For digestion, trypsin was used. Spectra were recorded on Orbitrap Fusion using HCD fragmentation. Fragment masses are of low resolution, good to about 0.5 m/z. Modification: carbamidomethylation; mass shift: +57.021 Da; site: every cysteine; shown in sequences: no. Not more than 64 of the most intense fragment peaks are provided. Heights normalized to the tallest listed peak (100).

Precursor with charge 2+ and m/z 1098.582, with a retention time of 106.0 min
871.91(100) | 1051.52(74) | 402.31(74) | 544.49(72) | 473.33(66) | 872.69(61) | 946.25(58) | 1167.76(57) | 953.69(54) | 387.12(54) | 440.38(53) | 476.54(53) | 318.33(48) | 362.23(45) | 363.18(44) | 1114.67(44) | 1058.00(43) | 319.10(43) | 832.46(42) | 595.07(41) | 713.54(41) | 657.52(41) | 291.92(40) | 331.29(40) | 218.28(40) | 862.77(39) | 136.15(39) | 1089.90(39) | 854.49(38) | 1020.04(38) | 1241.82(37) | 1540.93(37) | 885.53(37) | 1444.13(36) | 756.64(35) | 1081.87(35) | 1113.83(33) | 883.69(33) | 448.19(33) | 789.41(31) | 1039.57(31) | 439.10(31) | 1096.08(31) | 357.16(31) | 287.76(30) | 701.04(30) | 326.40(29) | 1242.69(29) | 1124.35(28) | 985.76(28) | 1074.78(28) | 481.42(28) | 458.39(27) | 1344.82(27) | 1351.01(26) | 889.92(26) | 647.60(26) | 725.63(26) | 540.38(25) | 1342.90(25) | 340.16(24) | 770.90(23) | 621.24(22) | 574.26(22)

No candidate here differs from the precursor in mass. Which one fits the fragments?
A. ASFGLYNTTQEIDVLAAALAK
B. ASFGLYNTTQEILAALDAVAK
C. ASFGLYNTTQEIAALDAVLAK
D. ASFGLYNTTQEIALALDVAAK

ASFGLYNTTQEIDVLAAALAK, listed as A.

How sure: confident, 99%
Peak identities:
y2+	218.28
y3+	331.29
y4+	402.31
y5+	473.33
y6+	544.49
y7+	657.52
y8+	756.64
y11+	1113.83
y12+	1241.82
y13+	1342.90
y14+	1444.13
y18++	946.25
b5+	476.54
b8+	854.49
b5-H2O+	458.39
b6-H2O+	621.24
a7+	725.63
parent-H2O++	1089.90
Y immonium	136.15
y12+ M+1	1242.69